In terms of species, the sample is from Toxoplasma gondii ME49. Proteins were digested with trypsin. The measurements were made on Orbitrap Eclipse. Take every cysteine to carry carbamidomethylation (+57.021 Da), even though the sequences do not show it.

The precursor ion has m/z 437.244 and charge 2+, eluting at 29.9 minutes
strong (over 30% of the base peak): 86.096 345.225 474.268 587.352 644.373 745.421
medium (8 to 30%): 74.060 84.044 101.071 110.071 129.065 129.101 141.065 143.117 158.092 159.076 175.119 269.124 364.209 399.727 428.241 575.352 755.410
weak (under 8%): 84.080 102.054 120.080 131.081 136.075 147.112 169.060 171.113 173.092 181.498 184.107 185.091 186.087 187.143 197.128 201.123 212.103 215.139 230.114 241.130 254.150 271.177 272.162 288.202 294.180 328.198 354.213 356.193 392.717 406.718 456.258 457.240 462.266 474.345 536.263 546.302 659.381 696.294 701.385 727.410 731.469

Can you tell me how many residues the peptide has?
Residues: 9.

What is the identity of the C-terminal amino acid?
The residue is arginine (R).

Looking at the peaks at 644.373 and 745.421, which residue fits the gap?
A residue mass of 101.048, that of threonine (T), matches the observed gap of 101.048.

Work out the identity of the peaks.
175.119,y1 +R
288.202,y2 +L
345.225,y3 +G
474.268,y4 +E
587.352,y5 +L
294.180,y5 2+
644.373,y6 +G
745.421,y7 +T
129.065,b2 +GA
230.114,b3 +T
158.092,y1-NH3
271.177,y2-NH3
328.198,y3-NH3
456.258,y4-H2O
457.240,y4-NH3
727.410,y7-H2O
364.209,y7-H2O 2+
399.727,y8-H2O 2+
212.103,b3-H2O
269.124,b4-H2O
101.071,a2
428.241,precursor-H2O 2+
131.081,int. TG-CO
141.065,int. TG-H2O
143.117,int. GL-CO
159.076,int. TG
171.113,int. GL
173.092,int. AT
254.150,int. TGL-H2O
272.162,int. TGL
74.060,T immonium
84.044,E-H2O immonium
86.096,L/I immonium
102.054,E immonium

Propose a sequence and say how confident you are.
GATGLEGLR - 0.99

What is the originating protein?
Transmembrane protein (TGME49_289360, S8EWW9), residues 69 to 77.

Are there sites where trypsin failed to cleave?
Missed cleavages: none.

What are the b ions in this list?
b2 and b3.

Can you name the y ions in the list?
y1, y2, y3, y4, y5, y6 and y7.